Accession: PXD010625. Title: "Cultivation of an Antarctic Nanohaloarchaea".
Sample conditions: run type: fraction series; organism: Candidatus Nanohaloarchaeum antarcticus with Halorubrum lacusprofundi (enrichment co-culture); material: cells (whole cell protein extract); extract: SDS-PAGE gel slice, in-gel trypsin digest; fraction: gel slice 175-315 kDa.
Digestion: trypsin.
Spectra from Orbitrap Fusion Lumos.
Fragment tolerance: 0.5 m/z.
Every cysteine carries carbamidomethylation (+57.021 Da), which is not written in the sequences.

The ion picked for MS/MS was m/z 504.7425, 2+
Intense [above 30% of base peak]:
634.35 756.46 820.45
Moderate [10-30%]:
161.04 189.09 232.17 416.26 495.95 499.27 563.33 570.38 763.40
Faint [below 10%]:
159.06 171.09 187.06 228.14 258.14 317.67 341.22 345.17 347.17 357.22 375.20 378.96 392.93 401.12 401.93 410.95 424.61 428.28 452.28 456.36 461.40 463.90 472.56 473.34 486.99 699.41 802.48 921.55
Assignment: STGEAM[Oxidation]AIGR
Certainty: 98%
Alternatives: none in contention
Modifications: oxidation on M6
Theoretical neutral mass: 1007.4706 Da
Precursor error: -0.1 ppm
Backbone bonds with an ion: 8 of 9
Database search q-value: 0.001
Matched peaks:
ion	m/z
a2	161.04
b2-H2O	171.09
b2	189.09
b3-H2O	228.14
y2	232.17
y6(2+)	317.67
y3	345.17
a4	347.17
b4-H2O	357.22
b4	375.20
y8(2+)	410.95
y4	416.26
b5-H2O	428.28
y9(2+)	461.40
precursor-H2O(2+)	495.95
y5	563.33
y6	634.35
y7	763.40
y8-H2O	802.48
y8	820.45
y9	921.55